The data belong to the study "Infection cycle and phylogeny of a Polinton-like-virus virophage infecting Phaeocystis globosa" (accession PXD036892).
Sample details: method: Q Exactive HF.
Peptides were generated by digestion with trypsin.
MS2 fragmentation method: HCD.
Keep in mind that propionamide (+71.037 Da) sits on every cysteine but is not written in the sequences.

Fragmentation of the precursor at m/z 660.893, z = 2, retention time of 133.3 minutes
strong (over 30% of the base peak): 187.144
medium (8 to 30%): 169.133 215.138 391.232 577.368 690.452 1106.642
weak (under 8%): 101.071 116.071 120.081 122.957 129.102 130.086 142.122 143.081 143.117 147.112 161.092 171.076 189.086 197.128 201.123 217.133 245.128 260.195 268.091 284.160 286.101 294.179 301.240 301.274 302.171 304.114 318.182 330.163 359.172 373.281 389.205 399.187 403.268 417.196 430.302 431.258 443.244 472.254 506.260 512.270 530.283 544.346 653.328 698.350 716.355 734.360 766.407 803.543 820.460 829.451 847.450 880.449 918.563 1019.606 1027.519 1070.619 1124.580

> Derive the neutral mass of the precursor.
1319.771 Da, obtained as 2 × (m/z − 1.00728).

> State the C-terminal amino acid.
K = lysine.

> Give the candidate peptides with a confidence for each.
TLSTDILFGLIK (near certain)

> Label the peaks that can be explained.
147.112 [y1] | 260.195 [y2] | 373.281 [y3] | 430.302 [y4] | 577.368 [y5] | 690.452 [y6] | 803.543 [y7] | 918.563 [y8] | 1019.606 [y9] | 1106.642 [y10] | 215.138 [b2] | 302.171 [b3] | 129.102 [y1-H2O] | 130.086 [y1-NH3] | 197.128 [b2-H2O] | 284.160 [b3-H2O] | 187.144 [a2] | 161.092 [internal ST-CO] | 171.076 [internal ST-H2O] | 189.086 [internal ST] | 201.123 [internal LS] | 286.101 [internal STD-H2O] | 304.114 [internal STD] | 318.182 [internal LFG] | 330.163 [internal TDI] | 417.196 [internal LSTD] | 120.081 [immonium F]

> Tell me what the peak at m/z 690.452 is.
That peak, m/z 690.452, is y6: the last 6 residues (LFGLIK), charge 1+.

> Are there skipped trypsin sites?
No missed cleavages.

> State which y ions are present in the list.
y1, y2, y3, y4, y5, y6, y7, y8, y9 and y10.